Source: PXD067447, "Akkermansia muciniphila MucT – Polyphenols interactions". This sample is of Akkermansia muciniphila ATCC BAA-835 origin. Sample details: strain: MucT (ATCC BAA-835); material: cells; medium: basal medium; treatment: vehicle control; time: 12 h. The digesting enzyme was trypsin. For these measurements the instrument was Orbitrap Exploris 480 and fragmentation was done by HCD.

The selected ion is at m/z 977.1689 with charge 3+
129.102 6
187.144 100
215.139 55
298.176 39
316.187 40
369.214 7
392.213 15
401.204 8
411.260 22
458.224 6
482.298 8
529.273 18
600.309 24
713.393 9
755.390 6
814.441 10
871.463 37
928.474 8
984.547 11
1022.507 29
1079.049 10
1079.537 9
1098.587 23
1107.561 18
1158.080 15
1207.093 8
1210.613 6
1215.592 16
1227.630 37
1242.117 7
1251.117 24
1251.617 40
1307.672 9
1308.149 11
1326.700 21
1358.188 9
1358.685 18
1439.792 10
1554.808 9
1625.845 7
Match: TITIADTGIGMTEADLVENLGTIAHSGTK - 0.99
Molecular formula: C124H209N33O46S | Theoretical neutral mass: 2928.4750 Da | Share of listed intensity explained: 94% | Backbone bonds with an ion: 22 of 28 | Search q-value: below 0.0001 | From protein: Chaperone protein HtpG (htpG, B2UP42) | Species: Akkermansia muciniphila | Residues whose order the peaks leave open: T1-I2, G10-M11, T12-E13, S26-K29
Matched peaks:
129.10  y1-18
187.14  a2
215.14  b2
298.18  b3-18
316.19  b3
392.21  y4
401.20  int TIAD
411.26  b4-18
482.30  b5-18
529.27  y5
600.31  y6
713.39  y7
755.39  b8-18
814.44  y8
871.46  y9
928.47  y18(2+)
984.55  y10
1022.51  y20(2+)
1079.05  y21(2+)
1098.59  y11
1107.56  y22(2+)
1158.08  y23(2+)
1210.61  y12-17
1215.59  y24(2+)
1227.63  y12
1242.12  y25-18(2+)
1251.12  y25(2+)
1251.62  y25(2+) isotope
1326.70  y13
1358.19  y27(2+)
1358.69  y27(2+) isotope
1439.79  y14
1554.81  y15
1625.85  y16